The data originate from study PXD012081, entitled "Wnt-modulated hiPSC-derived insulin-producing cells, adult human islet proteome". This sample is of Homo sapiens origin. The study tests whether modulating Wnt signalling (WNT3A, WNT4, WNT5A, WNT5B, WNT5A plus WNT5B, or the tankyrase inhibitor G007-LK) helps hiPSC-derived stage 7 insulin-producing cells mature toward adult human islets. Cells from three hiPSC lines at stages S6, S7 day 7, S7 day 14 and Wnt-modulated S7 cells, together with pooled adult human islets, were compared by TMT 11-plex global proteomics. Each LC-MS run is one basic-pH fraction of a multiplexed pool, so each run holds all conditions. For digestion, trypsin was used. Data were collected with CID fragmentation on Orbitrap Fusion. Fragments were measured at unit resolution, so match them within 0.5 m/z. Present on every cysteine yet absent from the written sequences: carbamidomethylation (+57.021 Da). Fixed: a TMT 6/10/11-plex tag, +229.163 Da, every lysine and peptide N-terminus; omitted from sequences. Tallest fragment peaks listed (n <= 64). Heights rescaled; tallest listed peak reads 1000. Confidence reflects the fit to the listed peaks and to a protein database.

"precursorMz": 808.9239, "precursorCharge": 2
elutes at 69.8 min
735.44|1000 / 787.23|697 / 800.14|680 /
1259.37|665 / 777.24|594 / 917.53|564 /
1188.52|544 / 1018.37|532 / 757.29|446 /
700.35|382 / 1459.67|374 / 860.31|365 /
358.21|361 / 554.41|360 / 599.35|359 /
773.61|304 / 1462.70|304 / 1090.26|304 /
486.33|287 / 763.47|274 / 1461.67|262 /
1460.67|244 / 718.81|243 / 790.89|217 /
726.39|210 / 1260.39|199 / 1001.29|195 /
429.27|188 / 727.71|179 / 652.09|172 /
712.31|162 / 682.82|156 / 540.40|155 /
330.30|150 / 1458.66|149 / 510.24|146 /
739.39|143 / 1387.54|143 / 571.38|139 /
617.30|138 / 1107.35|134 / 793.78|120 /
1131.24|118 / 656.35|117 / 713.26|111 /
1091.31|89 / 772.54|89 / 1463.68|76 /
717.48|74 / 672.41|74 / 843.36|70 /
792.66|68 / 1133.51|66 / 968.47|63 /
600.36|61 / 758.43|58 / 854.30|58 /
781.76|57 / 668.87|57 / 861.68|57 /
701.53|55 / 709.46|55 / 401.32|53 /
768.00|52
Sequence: QAGLTGPPRPCSF
Assignment confidence: 99%
Calculated mass: 1615.8344 Da
Intensity explained: 51%
Protein match: Zinc finger MYM-type protein 3 (ZMYM3, Q14202)
Residues: 536-548
Neutral mass: 1615.833 Da
Cleavage: one end was not made by the enzyme
Residues whose order the peaks leave open: P8-R9, P10-C11
Peaks accounted for:
735.44|1000 <?> / 787.23|697 <?> / 800.14|680 <parent-H2O++> /
1259.37|665 <y12> / 777.24|594 <?> / 917.53|564 <y8> /
1188.52|544 <y11> / 1018.37|532 <y9> / 757.29|446 <b6> /
700.35|382 <b5> / 1459.67|374 <?> / 860.31|365 <y7> /
358.21|361 <b1> / 554.41|360 <b9++> / 599.35|359 <b4> /
773.61|304 <?> / 1462.70|304 <?> / 1090.26|304 <?> /
486.33|287 <b3> / 763.47|274 <y6> / 1461.67|262 <?> /
1460.67|244 <?> / 718.81|243 <?> / 790.89|217 <?> /
726.39|210 <b12++> / 1260.39|199 <y12 M+1> / 1001.29|195 <?> /
429.27|188 <b2> / 727.71|179 <?> / 652.09|172 <?> /
712.31|162 <?> / 682.82|156 <b11++> / 540.40|155 <?> /
330.30|150 <a1> / 1458.66|149 <?> / 510.24|146 <y4> /
739.39|143 <b6-H2O> / 1387.54|143 <?> / 571.38|139 <a4> /
617.30|138 <?> / 1107.35|134 <?> / 793.78|120 <?> /
1131.24|118 <?> / 656.35|117 <?> / 713.26|111 <?> /
1091.31|89 <?> / 772.54|89 <?> / 1463.68|76 <?> /
717.48|74 <?> / 672.41|74 <a5> / 843.36|70 <y7-NH3> /
792.66|68 <?> / 1133.51|66 <?> / 968.47|63 <?> /
600.36|61 <b4 M+1> / 758.43|58 <b6 M+1> / 854.30|58 <b7> /
781.76|57 <?> / 668.87|57 <?> / 861.68|57 <?> /
701.53|55 <b5 M+1> / 709.46|55 <?> / 401.32|53 <a2> /
768.00|52 <?>